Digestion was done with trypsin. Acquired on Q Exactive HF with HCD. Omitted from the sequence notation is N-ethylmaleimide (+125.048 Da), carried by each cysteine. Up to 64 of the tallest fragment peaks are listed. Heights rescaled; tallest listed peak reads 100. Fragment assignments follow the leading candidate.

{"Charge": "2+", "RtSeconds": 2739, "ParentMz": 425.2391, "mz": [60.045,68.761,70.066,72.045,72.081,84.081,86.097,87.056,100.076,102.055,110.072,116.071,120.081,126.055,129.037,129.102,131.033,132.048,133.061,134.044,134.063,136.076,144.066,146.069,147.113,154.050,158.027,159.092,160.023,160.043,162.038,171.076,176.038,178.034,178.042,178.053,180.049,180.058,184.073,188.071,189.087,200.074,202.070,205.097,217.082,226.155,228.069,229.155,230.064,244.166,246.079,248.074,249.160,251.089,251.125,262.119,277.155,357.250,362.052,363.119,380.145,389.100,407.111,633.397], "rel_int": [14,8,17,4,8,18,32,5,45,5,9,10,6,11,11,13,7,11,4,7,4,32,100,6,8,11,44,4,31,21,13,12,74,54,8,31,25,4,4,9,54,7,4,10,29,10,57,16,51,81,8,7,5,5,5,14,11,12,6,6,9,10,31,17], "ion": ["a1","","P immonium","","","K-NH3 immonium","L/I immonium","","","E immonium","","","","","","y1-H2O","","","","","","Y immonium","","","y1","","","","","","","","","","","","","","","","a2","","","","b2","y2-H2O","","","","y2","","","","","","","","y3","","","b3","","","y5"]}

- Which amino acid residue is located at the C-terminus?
  Lysine (K)

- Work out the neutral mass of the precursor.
  848.464 Da = 2 × (m/z − 1.00728).

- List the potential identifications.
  {"SEYLIPK": "95%"}

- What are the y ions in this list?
  y1, y2, y3 and y5.